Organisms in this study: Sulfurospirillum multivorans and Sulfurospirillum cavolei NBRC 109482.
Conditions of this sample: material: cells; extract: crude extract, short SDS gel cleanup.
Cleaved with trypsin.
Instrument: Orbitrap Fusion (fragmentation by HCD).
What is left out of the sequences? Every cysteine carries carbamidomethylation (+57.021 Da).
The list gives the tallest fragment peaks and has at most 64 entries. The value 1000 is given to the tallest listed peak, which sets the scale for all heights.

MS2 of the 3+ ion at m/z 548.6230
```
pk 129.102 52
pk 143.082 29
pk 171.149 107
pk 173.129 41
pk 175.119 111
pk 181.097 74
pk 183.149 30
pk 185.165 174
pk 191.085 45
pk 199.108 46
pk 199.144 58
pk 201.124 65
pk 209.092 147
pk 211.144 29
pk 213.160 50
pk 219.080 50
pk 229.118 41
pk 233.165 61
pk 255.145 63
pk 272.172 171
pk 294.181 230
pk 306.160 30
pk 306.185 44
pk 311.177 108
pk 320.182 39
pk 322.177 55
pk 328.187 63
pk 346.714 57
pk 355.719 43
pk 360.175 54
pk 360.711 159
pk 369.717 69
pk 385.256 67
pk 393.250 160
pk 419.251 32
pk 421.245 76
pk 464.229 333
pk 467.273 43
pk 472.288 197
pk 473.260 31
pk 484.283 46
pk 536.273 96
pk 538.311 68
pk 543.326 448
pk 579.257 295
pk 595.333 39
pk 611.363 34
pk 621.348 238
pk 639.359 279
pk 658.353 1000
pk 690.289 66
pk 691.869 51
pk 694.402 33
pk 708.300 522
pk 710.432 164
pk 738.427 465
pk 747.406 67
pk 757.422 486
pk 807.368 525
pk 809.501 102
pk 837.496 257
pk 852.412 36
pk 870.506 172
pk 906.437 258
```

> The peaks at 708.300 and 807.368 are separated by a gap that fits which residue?
The distance between the peaks is 99.068, which fits the residue mass of valine (V), 99.068.

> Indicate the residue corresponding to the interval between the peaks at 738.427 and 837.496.
A gap of 99.069 fits valine (V), residue mass 99.068.

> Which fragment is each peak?
175.119 → y1 +R
306.160 → y2 +M
464.229 → y4 +GT
579.257 → y5 +D
708.300 → y6 +E
807.368 → y7 +V
906.437 → y8 +V
467.273 → b5
538.311 → b6 +A
639.359 → b7 +T
320.182 → b7^2
738.427 → b8 +V
369.717 → b8^2
837.496 → b9 +V
419.251 → b9^2
690.289 → y6-18
621.348 → b7-18
311.177 → b7-18^2
360.711 → b8-18^2
611.363 → a7
710.432 → a8
809.501 → a9
171.149 → internal VV-28
173.129 → internal TV-28
199.144 → internal VV
201.124 → internal TV
229.118 → internal VE
328.187 → internal VVE

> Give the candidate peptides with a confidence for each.
* GRGPVATVVVEDGTMR (almost certain, 99%)